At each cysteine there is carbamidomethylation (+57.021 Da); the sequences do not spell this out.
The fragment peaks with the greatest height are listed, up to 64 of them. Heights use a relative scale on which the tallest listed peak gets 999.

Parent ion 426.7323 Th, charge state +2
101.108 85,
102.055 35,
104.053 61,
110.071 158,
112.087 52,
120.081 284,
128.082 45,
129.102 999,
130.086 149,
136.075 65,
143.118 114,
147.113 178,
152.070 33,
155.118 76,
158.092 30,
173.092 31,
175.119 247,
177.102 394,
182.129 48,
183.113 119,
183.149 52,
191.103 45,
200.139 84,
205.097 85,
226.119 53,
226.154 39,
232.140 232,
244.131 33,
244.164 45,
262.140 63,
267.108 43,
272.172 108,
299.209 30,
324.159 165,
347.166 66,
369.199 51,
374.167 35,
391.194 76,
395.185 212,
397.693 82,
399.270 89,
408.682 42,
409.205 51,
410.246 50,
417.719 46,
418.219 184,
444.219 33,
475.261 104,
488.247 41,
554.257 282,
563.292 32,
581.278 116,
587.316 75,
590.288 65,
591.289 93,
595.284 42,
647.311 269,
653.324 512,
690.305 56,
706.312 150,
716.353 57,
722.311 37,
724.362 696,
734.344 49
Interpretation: KAVYSER
Conf.: near certain
Close rivals: none in contention
Modified residues: none
Precursor error: -0.1 ppm
Neutral mass: 851.450 Da
Order not shown by the fragments: S5-E6
Peak annotations:
101.108 85 <a1>,
102.055 35 <imm E>,
104.053 61 <?>,
110.071 158 <?>,
112.087 52 <imm R-NH3>,
120.081 284 <?>,
128.082 45 <?>,
129.102 999 <?>,
130.086 149 <?>,
136.075 65 <imm Y>,
143.118 114 <?>,
147.113 178 <?>,
152.070 33 <?>,
155.118 76 <?>,
158.092 30 <y1-NH3>,
173.092 31 <?>,
175.119 247 <y1>,
177.102 394 <?>,
182.129 48 <b2-H2O>,
183.113 119 <b2-NH3>,
183.149 52 <?>,
191.103 45 <?>,
200.139 84 <b2>,
205.097 85 <?>,
226.119 53 <?>,
226.154 39 <?>,
232.140 232 <?>,
244.131 33 <?>,
244.164 45 <?>,
262.140 63 <?>,
267.108 43 <?>,
272.172 108 <?>,
299.209 30 <b3>,
324.159 165 <?>,
347.166 66 <?>,
369.199 51 <?>,
374.167 35 <y3-NH3>,
391.194 76 <y3>,
395.185 212 <?>,
397.693 82 <?>,
399.270 89 <?>,
408.682 42 <?>,
409.205 51 <?>,
410.246 50 <?>,
417.719 46 <?>,
418.219 184 <p-NH3++>,
444.219 33 <?>,
475.261 104 <?>,
488.247 41 <?>,
554.257 282 <y4>,
563.292 32 <?>,
581.278 116 <?>,
587.316 75 <?>,
590.288 65 <?>,
591.289 93 <?>,
595.284 42 <?>,
647.311 269 <?>,
653.324 512 <y5>,
690.305 56 <?>,
706.312 150 <?>,
716.353 57 <?>,
722.311 37 <?>,
724.362 696 <y6>,
734.344 49 <?>

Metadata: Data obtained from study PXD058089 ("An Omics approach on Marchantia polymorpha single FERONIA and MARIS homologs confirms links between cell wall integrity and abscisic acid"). Sample origin: Marchantia polymorpha. Cleaved with trypsin. MS2 spectra: HCD, acquired on Q Exactive Plus.